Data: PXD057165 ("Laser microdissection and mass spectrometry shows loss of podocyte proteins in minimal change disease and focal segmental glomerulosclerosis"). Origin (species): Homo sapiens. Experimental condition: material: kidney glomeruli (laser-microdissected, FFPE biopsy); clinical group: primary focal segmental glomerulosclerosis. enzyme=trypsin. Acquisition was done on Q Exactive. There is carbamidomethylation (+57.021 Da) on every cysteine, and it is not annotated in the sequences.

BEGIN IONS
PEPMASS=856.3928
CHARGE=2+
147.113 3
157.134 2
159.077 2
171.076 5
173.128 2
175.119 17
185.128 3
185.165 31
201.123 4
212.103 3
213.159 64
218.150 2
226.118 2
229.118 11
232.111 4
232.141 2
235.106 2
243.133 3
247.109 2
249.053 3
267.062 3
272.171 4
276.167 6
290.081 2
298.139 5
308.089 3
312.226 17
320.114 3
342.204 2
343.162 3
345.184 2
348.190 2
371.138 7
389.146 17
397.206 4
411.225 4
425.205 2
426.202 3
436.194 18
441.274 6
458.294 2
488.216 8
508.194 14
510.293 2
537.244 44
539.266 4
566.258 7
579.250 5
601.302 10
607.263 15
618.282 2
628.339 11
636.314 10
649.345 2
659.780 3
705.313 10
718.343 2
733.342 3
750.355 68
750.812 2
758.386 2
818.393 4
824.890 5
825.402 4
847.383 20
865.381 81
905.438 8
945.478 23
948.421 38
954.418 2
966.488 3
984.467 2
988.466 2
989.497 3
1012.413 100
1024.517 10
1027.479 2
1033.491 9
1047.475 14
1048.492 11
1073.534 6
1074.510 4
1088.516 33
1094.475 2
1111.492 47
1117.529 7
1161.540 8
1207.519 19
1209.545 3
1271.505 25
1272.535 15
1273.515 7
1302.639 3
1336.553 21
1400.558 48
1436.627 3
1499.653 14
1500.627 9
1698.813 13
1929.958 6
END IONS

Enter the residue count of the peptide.
14 amino acid residues.

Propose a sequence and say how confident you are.
LVVECVM[+15.9949]N[+0.9840]NVTCTR
Match confidence: 99%

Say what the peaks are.
y1 175.119, y2 276.167, y3 436.194, y4 537.244, y5 636.314, y6 750.355, y7 865.381, y8 1012.413, y9 1111.492, y10 1271.505, y11 1400.558, y12 1499.653, b2 213.159, b3 312.226, b4 441.274, b5 601.302, b12 1436.627, y6-NH3 733.342, y8-CH4SO 948.421, y9-NH3 1094.475, y10-CH4SO 1207.519, y11-CH4SO 1336.553, a2 185.165, precursor-H2O^2 847.383, VT-CO internal 173.128, VT internal 201.123, VE internal 229.118, VM[+15.9949] internal 247.109, EC internal 290.081, VEC-H2O internal 371.138, VEC internal 389.146, VVEC internal 488.216

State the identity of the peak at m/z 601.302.
The m/z 601.302 peak is b5, meaning the first 5 residues (LVVEC), charge 1+.

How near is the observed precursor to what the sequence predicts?
That is an error of -1.7 ppm, since the calculated m/z is 856.3942.

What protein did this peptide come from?
Fatty acid-binding protein 5 (FABP5, Q01469), residues 116 to 129.